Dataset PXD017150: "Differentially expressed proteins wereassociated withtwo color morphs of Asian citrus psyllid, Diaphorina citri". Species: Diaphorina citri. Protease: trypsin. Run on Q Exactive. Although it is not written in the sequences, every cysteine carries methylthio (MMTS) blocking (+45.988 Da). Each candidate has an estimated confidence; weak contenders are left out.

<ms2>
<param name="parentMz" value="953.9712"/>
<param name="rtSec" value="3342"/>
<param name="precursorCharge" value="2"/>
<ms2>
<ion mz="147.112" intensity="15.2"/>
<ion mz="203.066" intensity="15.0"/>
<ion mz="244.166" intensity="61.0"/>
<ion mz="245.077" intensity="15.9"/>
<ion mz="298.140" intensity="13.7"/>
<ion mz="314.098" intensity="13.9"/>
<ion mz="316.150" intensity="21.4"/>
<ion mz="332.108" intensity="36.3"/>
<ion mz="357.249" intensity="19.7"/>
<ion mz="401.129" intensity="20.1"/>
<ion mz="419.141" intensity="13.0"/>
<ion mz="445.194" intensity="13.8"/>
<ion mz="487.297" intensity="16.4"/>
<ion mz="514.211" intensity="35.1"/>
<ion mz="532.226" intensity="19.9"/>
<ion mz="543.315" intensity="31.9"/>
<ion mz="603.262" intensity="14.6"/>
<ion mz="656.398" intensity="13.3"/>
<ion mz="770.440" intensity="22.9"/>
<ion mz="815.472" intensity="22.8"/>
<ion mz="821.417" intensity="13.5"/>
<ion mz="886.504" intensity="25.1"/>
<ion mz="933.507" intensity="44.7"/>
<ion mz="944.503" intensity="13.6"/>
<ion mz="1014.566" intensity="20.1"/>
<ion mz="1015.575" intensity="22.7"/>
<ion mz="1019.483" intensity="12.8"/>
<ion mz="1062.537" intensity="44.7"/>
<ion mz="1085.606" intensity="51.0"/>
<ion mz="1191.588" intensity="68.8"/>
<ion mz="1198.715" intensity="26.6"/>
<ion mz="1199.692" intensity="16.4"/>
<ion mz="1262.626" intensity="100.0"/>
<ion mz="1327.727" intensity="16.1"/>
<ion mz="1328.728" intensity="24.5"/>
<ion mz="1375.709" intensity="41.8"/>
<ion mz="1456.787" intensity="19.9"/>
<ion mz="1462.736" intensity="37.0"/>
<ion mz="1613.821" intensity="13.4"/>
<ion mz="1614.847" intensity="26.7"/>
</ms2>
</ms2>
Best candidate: ISDESLAEEYNLGELPK
Confidence: very strong
Modifications: none
Elemental formula: C83H131N19O32
Share of listed intensity explained: 65%
Backbone bonds with an ion: 13 of 16
From protein: Uncharacterized protein LOC103505958 (LOC103505958, A0A1S3CVH1)
Protein positions: 223-239
Ion assignments: 1262.626 is y11, 1191.588 is y10, 244.166 is y2, 933.507 is y8, 1062.537 is y9, 1375.709 is y12, 1462.736 is y13, 332.108 is internal-SDE, 514.211 is b5-H2O, 543.315 is y5, 770.440 is y7, 316.150 is b3, 532.226 is b5, 357.249 is y3, 245.077 is internal-DE, 147.112 is y1, 203.066 is internal-SD, 314.098 is internal-SDE-H2O, 445.194 is b4, 298.140 is b3-H2O, 656.398 is y6, 419.141 is internal-SDES
Looks chimeric with: KYSAQEIAQATVQALQR, 2+, precursor 953.01. Ions: 487.297 is y4, 815.472 is y7, 886.504 is y8, 1014.566 is y9, 1085.606 is y10, 1327.727 is y12